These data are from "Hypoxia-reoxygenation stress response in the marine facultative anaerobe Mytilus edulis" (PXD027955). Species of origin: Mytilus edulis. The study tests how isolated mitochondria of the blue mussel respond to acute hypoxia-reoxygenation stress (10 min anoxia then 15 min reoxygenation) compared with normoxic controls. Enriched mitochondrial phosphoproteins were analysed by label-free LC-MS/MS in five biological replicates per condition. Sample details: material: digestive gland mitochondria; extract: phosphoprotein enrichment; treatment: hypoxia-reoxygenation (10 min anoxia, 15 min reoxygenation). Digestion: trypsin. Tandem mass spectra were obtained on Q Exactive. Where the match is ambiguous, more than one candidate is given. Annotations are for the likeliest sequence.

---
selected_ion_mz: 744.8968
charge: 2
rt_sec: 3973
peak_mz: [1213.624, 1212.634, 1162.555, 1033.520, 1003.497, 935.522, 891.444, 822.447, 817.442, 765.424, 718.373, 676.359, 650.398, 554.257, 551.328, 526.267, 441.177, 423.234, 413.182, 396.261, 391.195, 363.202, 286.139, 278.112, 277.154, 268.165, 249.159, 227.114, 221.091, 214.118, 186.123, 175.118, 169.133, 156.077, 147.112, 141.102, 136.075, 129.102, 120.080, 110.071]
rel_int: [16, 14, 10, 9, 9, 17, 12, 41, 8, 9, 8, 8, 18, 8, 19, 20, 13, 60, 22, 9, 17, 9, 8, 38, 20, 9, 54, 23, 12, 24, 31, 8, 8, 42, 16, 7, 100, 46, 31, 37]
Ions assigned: y1 at 156.077, y2 at 227.114, y4 at 423.234, y5 at 551.328, y6 at 650.398, y7 at 765.424, y8 at 822.447, y9 at 935.522, y12 at 1212.634, b2 at 277.154, b4 at 391.195, b5 at 554.257, a2 at 249.159, a4 at 363.202, a5 at 526.267, int. YG at 221.091, int. PVA at 268.165, int. YGG at 278.112, int. IGD at 286.139, int. KPVA at 396.261, int. YGGY at 441.177, imm. H at 110.071, imm. Y at 136.075
Ranking:
  IYGGYIGDVKPVAH | 99%
Modified residues: none
Chemical formula: C70H105N17O19
Calculated mass: 1487.7773 Da
Share of listed intensity explained: 69%
Bond coverage: 10 of 13
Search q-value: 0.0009
Protein match: THD domain-containing protein (MEDL_58070, A0A8S3UIX5)
Location: 64-77
Peptide ends: one end was not made by the enzyme
Order taken from the database: I1-Y2, P11-V12